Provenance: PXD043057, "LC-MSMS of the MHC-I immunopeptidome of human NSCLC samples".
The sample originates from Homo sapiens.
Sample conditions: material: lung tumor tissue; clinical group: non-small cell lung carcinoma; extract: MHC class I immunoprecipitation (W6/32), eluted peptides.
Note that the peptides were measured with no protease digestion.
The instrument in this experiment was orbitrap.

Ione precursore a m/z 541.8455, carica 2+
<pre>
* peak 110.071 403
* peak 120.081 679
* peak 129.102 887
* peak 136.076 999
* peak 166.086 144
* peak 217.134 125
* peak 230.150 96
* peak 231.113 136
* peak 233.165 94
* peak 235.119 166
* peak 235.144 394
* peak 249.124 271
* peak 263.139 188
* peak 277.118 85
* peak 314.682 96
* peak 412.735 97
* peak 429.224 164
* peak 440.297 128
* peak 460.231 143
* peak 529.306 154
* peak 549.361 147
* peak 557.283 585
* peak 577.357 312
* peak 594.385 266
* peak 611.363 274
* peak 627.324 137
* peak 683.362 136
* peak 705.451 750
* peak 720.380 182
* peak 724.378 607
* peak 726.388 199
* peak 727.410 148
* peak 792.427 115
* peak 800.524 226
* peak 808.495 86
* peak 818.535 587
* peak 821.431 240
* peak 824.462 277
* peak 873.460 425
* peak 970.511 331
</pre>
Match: GRIIHKLFV (prob. 95%)
Mods: none
Precursor error: +0.4 ppm
Share of listed intensity explained: 28%
Bond coverage: 4 of 8
Source protein: Rab3 GTPase-activating protein catalytic subunit (RAB3GAP1, Q15042)
Protein positions: 891-899
Protein's organism: Homo sapiens
Labelled peaks: immonium H (110.071), immonium F (120.081), b4 (440.297), a5 (549.361), b5 (577.357), b6 (705.451), b7-H2O (800.524), b7 (818.535)